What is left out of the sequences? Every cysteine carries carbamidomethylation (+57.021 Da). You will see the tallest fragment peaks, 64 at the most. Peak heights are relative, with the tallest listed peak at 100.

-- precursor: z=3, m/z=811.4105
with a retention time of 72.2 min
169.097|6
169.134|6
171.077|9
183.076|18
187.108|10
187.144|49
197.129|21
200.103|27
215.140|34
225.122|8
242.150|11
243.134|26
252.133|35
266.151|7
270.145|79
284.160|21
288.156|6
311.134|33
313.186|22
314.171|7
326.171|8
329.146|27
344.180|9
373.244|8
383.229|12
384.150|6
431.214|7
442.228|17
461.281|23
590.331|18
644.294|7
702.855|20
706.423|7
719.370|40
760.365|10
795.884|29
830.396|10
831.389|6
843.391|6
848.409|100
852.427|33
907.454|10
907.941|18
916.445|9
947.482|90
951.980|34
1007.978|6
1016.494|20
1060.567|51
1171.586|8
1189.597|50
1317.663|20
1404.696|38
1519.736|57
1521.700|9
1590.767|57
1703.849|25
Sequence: VSTLEAQLADSQELVEEETRGK, near certain
Mods: none; Precursor error: +0.8 ppm; Intensity explained: 90%; Bonds covered: 17 of 21; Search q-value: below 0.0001; From protein: Myosin motor domain-containing protein (DPMN_026642, A0A9D4RDQ0); Taxon: Dreissena polymorpha; Precursor neutral mass: 2431.210 Da; Stretches of unproven order: V1-S2, T19-K22
Marked peaks: 461.281 [y4] | 590.331 [y5] | 719.370 [y6] | 848.409 [y7] | 947.482 [y8] | 1060.567 [y9] | 1189.597 [y10] | 1317.663 [y11] | 1404.696 [y12] | 702.855 [y12^2+] | 1519.736 [y13] | 760.365 [y13^2+] | 1590.767 [y14] | 795.884 [y14^2+] | 1703.849 [y15] | 852.427 [y15^2+] | 916.445 [y16^2+] | 951.980 [y17^2+] | 1016.494 [y18^2+] | 187.108 [b2] | 288.156 [b3] | 830.396 [y7-H2O] | 831.389 [y7-NH3] | 1171.586 [y10-H2O] | 907.454 [y16-H2O^2+] | 907.941 [y16-NH3^2+] | 1007.978 [y18-NH3^2+] | 169.097 [b2-H2O] | 270.145 [b3-H2O] | 383.229 [b4-H2O] | 187.144 [int(TL-CO)] | 197.129 [int(TL-H2O)] | 200.103 [int(AQ)] | 215.140 [int(TL)] | 225.122 [int(LE-H2O)] | 242.150 [int(QL)] | 243.134 [int(LE)] | 311.134 [int(EAQ-H2O)] | 313.186 [int(AQL)] | 314.171 [int(LEA)] | 326.171 [int(TLE-H2O)] | 329.146 [int(EAQ)] | 344.180 [int(TLE)] | 431.214 [int(STLE)] | 442.228 [int(LEAQ)]

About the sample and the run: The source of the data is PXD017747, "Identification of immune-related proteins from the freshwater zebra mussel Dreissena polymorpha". Derived from Dreissena polymorpha. Proteins were proteolysed with trypsin. Data acquired on Q Exactive HF.